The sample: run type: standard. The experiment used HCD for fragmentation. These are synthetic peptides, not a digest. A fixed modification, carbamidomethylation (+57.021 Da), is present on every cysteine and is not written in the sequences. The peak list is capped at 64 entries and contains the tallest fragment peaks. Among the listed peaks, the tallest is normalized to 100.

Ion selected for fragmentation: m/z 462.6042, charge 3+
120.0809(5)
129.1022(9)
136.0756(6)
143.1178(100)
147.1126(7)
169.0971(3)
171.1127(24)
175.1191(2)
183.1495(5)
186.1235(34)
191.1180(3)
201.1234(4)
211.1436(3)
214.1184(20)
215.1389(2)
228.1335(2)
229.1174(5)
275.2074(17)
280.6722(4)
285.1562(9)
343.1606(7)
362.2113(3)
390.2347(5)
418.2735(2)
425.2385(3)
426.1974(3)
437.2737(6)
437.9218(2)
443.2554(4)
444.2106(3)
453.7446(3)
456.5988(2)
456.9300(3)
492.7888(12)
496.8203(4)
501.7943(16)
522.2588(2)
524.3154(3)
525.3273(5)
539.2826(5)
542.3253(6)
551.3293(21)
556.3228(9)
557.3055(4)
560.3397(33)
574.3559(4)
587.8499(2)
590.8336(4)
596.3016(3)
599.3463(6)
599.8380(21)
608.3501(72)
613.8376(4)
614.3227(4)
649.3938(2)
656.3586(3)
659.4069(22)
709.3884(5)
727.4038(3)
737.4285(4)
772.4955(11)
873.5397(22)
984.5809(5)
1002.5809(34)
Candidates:
1. GLNVETLVVADKK	secure
PTMs: none; Formula: C61H108N16O20; Precursor error: -1.3 ppm; Explained intensity: 84%; Backbone bonds with an ion: 10 of 12; Order not shown by the fragments: G1-L2, V9-A10
Marked peaks:
y_1-H2O	129.1022
a_2	143.1178
y_1	147.1126
b_2	171.1127
int. NV-CO	186.1235
int. VE-CO	201.1234
int. NV	214.1184
int. TL	215.1389
int. LN	228.1335
int. VE	229.1174
y_2	275.2074
y_5²⁺	280.6722
b_3	285.1562
int. NVE	343.1606
y_3	390.2347
y_8²⁺	437.2737
int. NVET	444.2106
prec-H2O³⁺	456.5988
prec-NH3³⁺	456.9300
y_9-H2O²⁺	492.7888
y_9²⁺	501.7943
y_5-H2O	542.3253
y_10²⁺	551.3293
y_5	560.3397
b_6-H2O	596.3016
y_11-H2O²⁺	599.3463
y_11-NH3²⁺	599.8380
y_11²⁺	608.3501
y_6	659.4069
b_7-H2O	709.3884
b_7	727.4038
y_7	772.4955
y_8	873.5397
y_9-H2O	984.5809
y_9	1002.5809